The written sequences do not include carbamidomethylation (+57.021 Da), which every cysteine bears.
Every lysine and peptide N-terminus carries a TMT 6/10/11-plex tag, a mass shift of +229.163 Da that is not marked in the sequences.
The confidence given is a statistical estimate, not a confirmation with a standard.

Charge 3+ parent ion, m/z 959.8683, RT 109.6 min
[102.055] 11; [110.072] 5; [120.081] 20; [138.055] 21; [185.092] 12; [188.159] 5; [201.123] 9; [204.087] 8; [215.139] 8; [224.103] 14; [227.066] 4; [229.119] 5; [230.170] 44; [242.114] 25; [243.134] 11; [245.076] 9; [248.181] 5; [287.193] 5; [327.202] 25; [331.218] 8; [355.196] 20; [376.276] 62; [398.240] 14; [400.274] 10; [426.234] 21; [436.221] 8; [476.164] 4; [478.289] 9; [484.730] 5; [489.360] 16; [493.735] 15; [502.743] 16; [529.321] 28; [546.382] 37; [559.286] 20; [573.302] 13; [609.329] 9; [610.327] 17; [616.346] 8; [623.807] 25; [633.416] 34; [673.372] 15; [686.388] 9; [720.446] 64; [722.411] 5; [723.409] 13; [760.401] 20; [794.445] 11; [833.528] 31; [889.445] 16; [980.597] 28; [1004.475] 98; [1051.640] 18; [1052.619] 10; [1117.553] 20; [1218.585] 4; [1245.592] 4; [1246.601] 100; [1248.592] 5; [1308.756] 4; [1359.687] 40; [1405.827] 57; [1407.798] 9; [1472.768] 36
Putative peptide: GIESGSEDLEILPSGLAFISSGLK [99%]
Modifications: only the fixed ones
Theoretical neutral mass: 2876.5789 Da
Precursor mass error: +1.5 ppm
Explained intensity: 77%
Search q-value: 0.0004
Source protein: Paraoxonase (PON1, A0ABI7WBS0)
Protein positions: 47-70
Organism: Felis catus
Observed mass: 2876.583 Da
Stretches of unproven order: P13-L16
Fragment matches: 376.276 -> y1 | 489.360 -> y2 | 546.382 -> y3 | 633.416 -> y4 | 720.446 -> y5 | 833.528 -> y6 | 980.597 -> y7 | 1051.640 -> y8 | 1405.827 -> y12 | 287.193 -> b1 | 400.274 -> b2 | 529.321 -> b3 | 616.346 -> b4 | 673.372 -> b5 | 760.401 -> b6 | 889.445 -> b7 | 1004.475 -> b8 | 1117.553 -> b9 | 1246.601 -> b10 | 1359.687 -> b11 | 1472.768 -> b12 | 185.092 -> internal PS | 201.123 -> internal IS | 215.139 -> internal IE-28 | 224.103 -> internal PSG-18 | 227.066 -> internal ED-18 | 229.119 -> internal DL | 242.114 -> internal PSG | 243.134 -> internal IE | 245.076 -> internal ED | 355.196 -> internal LPSG | 426.234 -> internal PSGLA | 573.302 -> internal PSGLAF | 102.055 -> immonium E | 120.081 -> immonium F | 230.170 -> cleaved tag

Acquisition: The analysed material came from Felis catus. Recorded for this sample: material: serum. Proteins were cut into peptides with trypsin. Acquired on Q Exactive.